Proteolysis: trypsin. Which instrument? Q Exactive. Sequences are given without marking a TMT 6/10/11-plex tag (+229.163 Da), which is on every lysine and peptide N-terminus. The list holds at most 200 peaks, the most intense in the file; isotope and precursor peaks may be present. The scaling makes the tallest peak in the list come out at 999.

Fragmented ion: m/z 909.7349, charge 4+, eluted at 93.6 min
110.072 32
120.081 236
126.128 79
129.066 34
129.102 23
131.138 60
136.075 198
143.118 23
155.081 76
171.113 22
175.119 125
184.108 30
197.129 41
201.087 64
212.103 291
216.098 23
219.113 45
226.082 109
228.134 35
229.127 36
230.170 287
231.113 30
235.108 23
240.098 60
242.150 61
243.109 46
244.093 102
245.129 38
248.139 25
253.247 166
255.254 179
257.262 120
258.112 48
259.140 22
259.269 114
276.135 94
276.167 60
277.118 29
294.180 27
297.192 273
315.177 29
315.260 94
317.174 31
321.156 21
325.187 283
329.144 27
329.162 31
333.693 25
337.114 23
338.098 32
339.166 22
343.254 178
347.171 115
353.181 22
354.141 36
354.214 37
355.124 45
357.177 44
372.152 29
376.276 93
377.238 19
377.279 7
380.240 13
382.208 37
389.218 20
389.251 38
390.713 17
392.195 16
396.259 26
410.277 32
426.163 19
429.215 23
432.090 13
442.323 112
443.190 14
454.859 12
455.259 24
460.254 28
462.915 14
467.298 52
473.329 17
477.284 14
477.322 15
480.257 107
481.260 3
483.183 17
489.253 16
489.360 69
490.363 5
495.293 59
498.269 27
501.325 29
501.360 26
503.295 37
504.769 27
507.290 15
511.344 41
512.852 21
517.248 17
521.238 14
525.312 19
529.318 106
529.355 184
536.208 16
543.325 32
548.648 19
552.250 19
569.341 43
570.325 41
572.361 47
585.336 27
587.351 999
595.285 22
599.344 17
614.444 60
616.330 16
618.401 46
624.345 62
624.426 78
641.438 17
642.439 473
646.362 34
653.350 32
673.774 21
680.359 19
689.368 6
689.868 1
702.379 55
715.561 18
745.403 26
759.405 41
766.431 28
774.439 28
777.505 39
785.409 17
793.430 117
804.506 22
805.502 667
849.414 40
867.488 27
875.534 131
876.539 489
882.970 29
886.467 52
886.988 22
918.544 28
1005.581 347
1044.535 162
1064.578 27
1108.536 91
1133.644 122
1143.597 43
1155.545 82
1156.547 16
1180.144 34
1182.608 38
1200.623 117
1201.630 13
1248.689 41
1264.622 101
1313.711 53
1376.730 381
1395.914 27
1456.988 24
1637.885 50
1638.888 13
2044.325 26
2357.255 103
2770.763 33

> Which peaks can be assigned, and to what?
  175.119 y(1) +R
  276.167 y(2) +T
  389.251 y(3) +L
  587.351 y(5) +PT
  294.180 y(5)^2+
  702.379 y(6) +D
  849.414 y(7) +M[Oxidation]
  1108.536 y(10) +GTT
  1264.622 y(12) +GV
  343.254 b(1) +I
  442.323 b(2) +V
  529.355 b(3) +S
  642.439 b(4) +L
  805.502 b(5) +Y
  876.539 b(6) +A
  1005.581 b(7) +E
  1133.644 b(8) +Q
  1376.730 b(10) +NE
  259.140 y(2)-NH3
  569.341 y(5)-H2O
  570.325 y(5)-NH3
  886.467 y(8)-CH4SO
  517.248 y(9)-H2O^2+
  1044.535 y(10)-CH4SO
  1143.597 y(11)-CH4SO
  1200.623 y(12)-CH4SO
  1313.711 y(13)-CH4SO
  1637.885 y(17)-CH4SO
  511.344 b(3)-H2O
  624.426 b(4)-H2O
  315.260 a(1)
  501.360 a(3)
  614.444 a(4)
  777.505 a(5)
  143.118 AV-CO internal
  155.081 PG internal
  171.113 AV internal
  197.129 VP internal
  201.087 AE internal
  212.103 PGG internal
  216.098 NE-CO internal
  219.113 FA internal
  226.082 NE-H2O internal
  228.134 GGL internal
  235.108 YA internal
  242.150 LQ internal
  243.109 QN internal
  244.093 NE internal
  248.139 QF-CO internal
  276.135 QF internal
  325.187 AVPG internal
  329.144 AEQ internal
  339.166 NEL-H2O internal
  347.171 QFA internal
  354.141 EQN-H2O internal
  357.177 NEL internal
  372.152 EQN internal
  389.218 LQF internal
  443.190 AEQN internal
  460.254 LQFA internal
  495.293 PGGLIG internal
  120.081 immonium F
  136.075 immonium Y
  230.170 whole tag
  126.128 tag reporter
  131.138 tag reporter
  1201.630 y(12)-CH4SO isotope
  1638.888 y(17)-CH4SO isotope

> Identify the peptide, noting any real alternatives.
IVSLYAEQNELQFAVPGGLIGVGTTM[Oxidation]DPTLTR 99%

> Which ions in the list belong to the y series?
y1, y2, y3, y5, y6, y7, y10 and y12.

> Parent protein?
protein-synthesizing GTPase (KIW84_010180, A0A9D4YLI5, Pisum sativum), residues 414 to 445 (other genes whose proteins hold it: 1).

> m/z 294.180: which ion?
m/z 294.180 = y(5)^2+; the last 5 residues (PTLTR), charge 2+.

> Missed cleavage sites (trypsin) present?
Missed cleavages: none.